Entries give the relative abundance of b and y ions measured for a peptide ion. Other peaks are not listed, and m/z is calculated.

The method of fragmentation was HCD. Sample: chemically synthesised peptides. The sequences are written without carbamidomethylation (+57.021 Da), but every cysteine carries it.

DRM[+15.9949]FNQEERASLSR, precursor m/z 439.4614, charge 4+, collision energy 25
175.119	56	y1
210.089	84	b3++
262.151	132	y2
272.135	105	b2
283.623	11	b4++
340.645	188	b5++
345.206	123	y6++
359.188	37	y9+++
375.235	99	y3
404.674	78	b6++
409.728	752	y7++
419.171	345	b3
462.267	51	y4
474.249	999	y8++
533.304	20	y5
538.278	852	y9++
566.239	318	b4
595.300	215	y10++
680.282	130	b5
808.341	18	b6

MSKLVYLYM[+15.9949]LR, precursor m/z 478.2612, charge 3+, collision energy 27
175.119	100	y1
219.080	19	b2
280.167	19	b5++
288.203	155	y2
299.655	206	y4++
347.175	36	b3
356.197	75	y5++
361.699	31	b6++
435.238	369	y3
437.728	40	y6++
460.259	127	b4
559.327	203	b5
598.302	999	y4
607.852	49	y9++
651.368	207	y10++
711.386	388	y5
722.391	398	b6
835.475	113	b7
874.449	151	y6
973.518	62	y7
1086.602	44	y8

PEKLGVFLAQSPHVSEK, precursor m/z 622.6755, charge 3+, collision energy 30
147.113	315	y1
227.103	482	b2
276.155	74	y2
300.161	107	y5++
348.687	201	y6++
355.198	342	b3
363.187	436	y3
386.224	168	b7++
392.203	141	y7++
442.766	246	b8++
456.233	127	y8++
462.256	234	y4
468.282	316	b4
478.284	160	b9++
491.751	246	y9++
525.303	37	b5
542.313	155	b10++
548.293	205	y10++
585.830	95	b11++
599.315	250	y5
621.828	188	y11++
624.372	248	b6
671.362	64	y12++
696.367	999	y6
699.872	147	y13++
702.885	117	b13++
752.420	93	b14++
756.414	198	y14++
771.440	212	b7
783.400	776	y7
820.462	336	y15++
860.457	82	b16++
884.524	80	b8
884.983	100	y16++
911.458	427	y8
955.561	171	b9
982.495	518	y9
1083.620	57	b10
1095.579	140	y10
1242.648	62	y11

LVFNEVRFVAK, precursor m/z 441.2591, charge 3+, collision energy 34
147.113	595	y1
213.160	279	b2
218.150	347	y2
481.775	161	y8++
555.309	999	y9++
604.843	254	y10++
620.388	96	y5
719.456	205	y6
848.499	281	y7
962.542	359	y8
1109.610	70	y9

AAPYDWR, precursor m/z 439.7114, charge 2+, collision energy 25
143.081	69	b2
175.119	17	y1
240.134	4	b3
361.198	129	y2
368.674	999	y5++
404.193	17	y6++
476.225	72	y3
639.289	110	y4
736.341	201	y5

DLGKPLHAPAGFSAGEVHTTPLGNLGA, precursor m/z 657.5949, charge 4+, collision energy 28
147.076	787	y2
229.118	199	b2
260.160	211	y3
374.203	76	y4
381.219	253	b7++
414.235	106	b4
416.737	348	b8++
431.225	47	y5
465.264	48	b9++
500.782	137	b10++
529.293	167	b11++
595.641	63	b18+++
602.827	260	b12++
629.323	274	b19+++
633.328	70	y13++
646.343	232	b13++
663.006	851	b20+++
681.862	219	b14++
695.357	120	b21+++
710.373	150	b15++
712.362	60	y15++
733.052	514	b22+++
752.059	726	b23+++
761.430	250	b7
774.894	151	b16++
781.413	276	y24+++
790.073	999	b24+++
824.428	170	b17++
832.468	644	b8
892.958	137	b18++
943.481	119	b19++
994.005	409	b20++
1079.584	107	y11
1099.074	71	b22++
1107.569	149	y23++
1127.584	503	b23++
1184.606	232	b24++
1204.647	53	b12

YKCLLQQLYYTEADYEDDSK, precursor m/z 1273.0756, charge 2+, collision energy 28
234.145	577	y2
292.166	320	b2
349.172	420	y3
452.196	397	b3
464.199	405	y4
565.280	334	b4
593.241	430	y5
678.364	531	b5
756.305	819	y6
806.423	479	b6
871.332	468	y7
934.482	425	b7
942.369	558	y8
1047.566	809	b8
1071.411	362	y9
1127.496	91	y18++
1156.507	72	b18++
1172.459	852	y10
1210.629	698	b9
1335.522	999	y11
1373.692	353	b10
1474.740	91	b11
1498.586	696	y12
1611.670	232	y13
1739.728	63	y14

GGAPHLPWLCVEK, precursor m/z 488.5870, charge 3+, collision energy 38
115.050	210	b2
147.113	999	y1
186.087	98	b3
276.155	325	y2
283.140	117	b4
375.224	224	y3
420.199	189	b5
533.283	350	b6
535.254	703	y4
648.339	410	y5
816.415	133	b8
834.418	120	y6
931.471	471	y7

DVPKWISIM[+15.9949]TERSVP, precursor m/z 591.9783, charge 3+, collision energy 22
116.071	712	y1
215.103	186	b2
215.139	14	y2
344.685	8	y6++
413.727	11	b7++
418.203	18	y7++
458.272	10	y4
474.745	22	y8++
543.786	24	b9++
587.315	25	y5
688.362	101	y6
731.890	15	y12++
736.882	17	b12++
739.414	31	b6
780.398	575	b13++
780.416	575	y13++
826.446	59	b7
829.932	999	b14++
835.398	105	y7
939.530	21	b8

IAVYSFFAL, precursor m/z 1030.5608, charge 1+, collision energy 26
185.128	322	b2
284.197	934	b3
350.207	415	y3
447.260	359	b4
497.276	243	y4
534.292	220	b5
681.361	867	b6
747.371	335	y6
899.466	999	b8

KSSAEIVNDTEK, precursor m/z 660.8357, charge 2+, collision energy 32
147.113	595	y1
216.134	215	b2
492.230	267	y4
606.273	283	y5
616.330	237	b6
705.341	463	y6
818.425	502	y7
944.468	323	b9
1105.537	660	y10
1174.559	303	b11
1192.569	999	y11